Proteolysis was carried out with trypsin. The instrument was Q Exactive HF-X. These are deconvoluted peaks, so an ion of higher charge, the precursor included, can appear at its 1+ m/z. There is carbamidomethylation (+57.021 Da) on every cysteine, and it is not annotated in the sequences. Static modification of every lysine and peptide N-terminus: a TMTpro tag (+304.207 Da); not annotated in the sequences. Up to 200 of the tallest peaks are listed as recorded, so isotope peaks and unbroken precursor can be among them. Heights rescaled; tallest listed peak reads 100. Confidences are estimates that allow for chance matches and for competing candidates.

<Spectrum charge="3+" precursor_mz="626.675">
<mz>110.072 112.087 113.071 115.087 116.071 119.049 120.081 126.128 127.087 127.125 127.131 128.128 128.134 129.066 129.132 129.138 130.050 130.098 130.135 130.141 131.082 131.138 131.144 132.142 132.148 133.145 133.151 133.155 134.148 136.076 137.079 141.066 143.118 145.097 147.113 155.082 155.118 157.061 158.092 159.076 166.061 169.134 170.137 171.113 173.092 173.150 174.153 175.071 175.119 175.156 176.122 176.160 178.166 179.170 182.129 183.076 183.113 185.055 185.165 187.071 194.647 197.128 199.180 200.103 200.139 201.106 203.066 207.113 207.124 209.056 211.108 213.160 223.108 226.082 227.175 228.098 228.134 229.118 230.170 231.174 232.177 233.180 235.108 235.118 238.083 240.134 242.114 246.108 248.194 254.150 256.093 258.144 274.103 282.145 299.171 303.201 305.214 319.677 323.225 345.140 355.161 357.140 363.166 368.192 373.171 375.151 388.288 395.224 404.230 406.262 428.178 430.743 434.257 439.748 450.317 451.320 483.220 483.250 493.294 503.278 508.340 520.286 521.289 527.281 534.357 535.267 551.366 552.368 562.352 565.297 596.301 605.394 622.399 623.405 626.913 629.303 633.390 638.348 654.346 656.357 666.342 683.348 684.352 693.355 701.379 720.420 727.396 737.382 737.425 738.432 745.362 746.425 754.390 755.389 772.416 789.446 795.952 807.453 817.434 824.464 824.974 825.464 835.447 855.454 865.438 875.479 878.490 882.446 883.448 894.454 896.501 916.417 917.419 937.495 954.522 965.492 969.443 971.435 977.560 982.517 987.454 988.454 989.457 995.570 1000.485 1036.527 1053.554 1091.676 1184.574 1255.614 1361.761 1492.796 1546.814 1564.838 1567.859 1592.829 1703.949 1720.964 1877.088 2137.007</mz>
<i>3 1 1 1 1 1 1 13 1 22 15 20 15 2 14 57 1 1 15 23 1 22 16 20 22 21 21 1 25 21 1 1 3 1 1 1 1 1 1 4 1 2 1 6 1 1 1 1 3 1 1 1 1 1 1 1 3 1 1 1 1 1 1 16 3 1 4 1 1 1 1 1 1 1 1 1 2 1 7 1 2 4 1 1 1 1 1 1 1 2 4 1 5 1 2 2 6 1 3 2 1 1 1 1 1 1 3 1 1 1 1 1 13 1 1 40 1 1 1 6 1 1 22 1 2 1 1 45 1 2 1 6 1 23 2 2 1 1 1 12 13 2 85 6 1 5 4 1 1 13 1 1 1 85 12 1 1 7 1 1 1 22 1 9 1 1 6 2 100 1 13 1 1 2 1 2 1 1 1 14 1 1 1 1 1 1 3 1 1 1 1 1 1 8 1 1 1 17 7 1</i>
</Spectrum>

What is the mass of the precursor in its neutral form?
By the relation M = (m/z − 1.00728) × 3, M is 1877.003 Da.

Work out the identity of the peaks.
451.320 is y1 +K | 552.368 is y2 +T | 623.405 is y3 +A | 738.432 is y4 +D | 825.464 is y5 +S | 896.501 is y6 +A | 995.570 is y7 +V | 434.257 is b1 +E | 521.289 is b2 +S | 684.352 is b3 +Y | 755.389 is b4 +A | 883.448 is b5 +Q | 982.517 is b6 +V | 1053.554 is b7 +A | 1255.614 is b9 +SD | 534.357 is y2-H2O | 605.394 is y3-H2O | 303.201 is y3-H2O²⁺ | 720.420 is y4-H2O | 807.453 is y5-H2O | 404.230 is y5-H2O²⁺ | 878.490 is y6-H2O | 439.748 is y6-H2O²⁺ | 977.560 is y7-H2O | 503.278 is b2-H2O | 666.342 is b3-H2O | 737.382 is b4-H2O | 865.438 is b5-H2O | 965.492 is b6-NH3 | 1036.527 is b7-NH3 | 406.262 is a1 | 493.294 is a2 | 656.357 is a3 | 727.396 is a4 | 855.454 is a5 | 954.522 is a6 | 131.082 is internal-AS-CO | 141.066 is internal-AS-H2O | 143.118 is internal-VA-CO | 145.097 is internal-AT-CO | 155.082 is internal-AT-H2O | 159.076 is internal-AS | 171.113 is internal-VA | 173.092 is internal-AT | 175.071 is internal-SD-CO | 185.055 is internal-SD-H2O | 187.071 is internal-DA | 200.103 is internal-AQ | 200.139 is internal-QV-CO | 203.066 is internal-SD | 207.113 is internal-YA-CO | 228.134 is internal-QV | 235.108 is internal-YA | 240.134 is internal-VAS-H2O | 256.093 is internal-ASD-H2O | 258.144 is internal-VAS | 274.103 is internal-ASD | 299.171 is internal-AQV | 345.140 is internal-ASDA | 363.166 is internal-YAQ | 373.171 is internal-VASD | 375.151 is internal-SDAT | 136.076 is imm(Y) | 305.214 is intact tag | 126.128 is tag reporter | 127.125 is tag reporter | 127.131 is tag reporter | 128.128 is tag reporter | 128.134 is tag reporter | 129.132 is tag reporter | 129.138 is tag reporter | 130.135 is tag reporter | 130.141 is tag reporter | 131.138 is tag reporter | 131.144 is tag reporter | 132.142 is tag reporter | 132.148 is tag reporter | 133.145 is tag reporter | 133.151 is tag reporter | 133.155 is tag reporter | 134.148 is tag reporter | 137.079 is imm(Y) M+1 | 201.106 is internal-AQ M+1

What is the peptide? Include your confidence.
ESYAQVASDATK
Probability correct: 99%